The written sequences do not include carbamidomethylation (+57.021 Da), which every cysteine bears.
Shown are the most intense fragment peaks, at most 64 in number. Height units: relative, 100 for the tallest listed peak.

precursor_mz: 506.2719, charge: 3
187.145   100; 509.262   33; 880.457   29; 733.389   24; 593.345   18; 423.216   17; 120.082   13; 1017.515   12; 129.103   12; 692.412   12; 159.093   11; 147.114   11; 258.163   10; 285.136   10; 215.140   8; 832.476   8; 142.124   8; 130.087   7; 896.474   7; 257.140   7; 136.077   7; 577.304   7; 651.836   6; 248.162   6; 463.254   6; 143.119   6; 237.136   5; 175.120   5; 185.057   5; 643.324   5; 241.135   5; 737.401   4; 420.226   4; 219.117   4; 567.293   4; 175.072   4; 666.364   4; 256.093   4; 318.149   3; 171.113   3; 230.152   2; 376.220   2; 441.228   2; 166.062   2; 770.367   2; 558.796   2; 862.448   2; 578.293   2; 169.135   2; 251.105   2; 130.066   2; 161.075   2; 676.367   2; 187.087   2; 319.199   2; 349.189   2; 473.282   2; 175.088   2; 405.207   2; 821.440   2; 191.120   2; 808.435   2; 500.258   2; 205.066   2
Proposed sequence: TIWVHFGVNSGATK (0.99)
Modifications: none
Monoisotopic mass: 1515.7834 Da
Precursor error: +6.9 ppm
Bonds covered: 11 of 13
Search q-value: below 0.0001
Order not shown by the fragments: T1-I2, V8-N9
Peak identities: 147.114 y1, 248.162 y2, 319.199 y3, 376.220 y4, 463.254 y5, 676.367 y7, 733.389 y8, 880.457 y9, 1017.515 y10, 509.262 y10(2+), 558.796 y11(2+), 651.836 y12(2+), 215.140 b2, 129.103 y1-H2O, 130.087 y1-NH3, 230.152 y2-H2O, 862.448 y9-H2O, 643.324 y12-NH3(2+), 187.145 a2, 237.136 internal-VH, 257.140 internal-HF-CO, 285.136 internal-HF, 423.216 internal-WVH, 441.228 internal-VHFG, 120.082 immonium F, 159.093 immonium W

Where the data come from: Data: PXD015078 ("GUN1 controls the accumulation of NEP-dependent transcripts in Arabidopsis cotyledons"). Sample origin: Arabidopsis thaliana. Cleavage enzyme: trypsin. Source instrument: Q Exactive.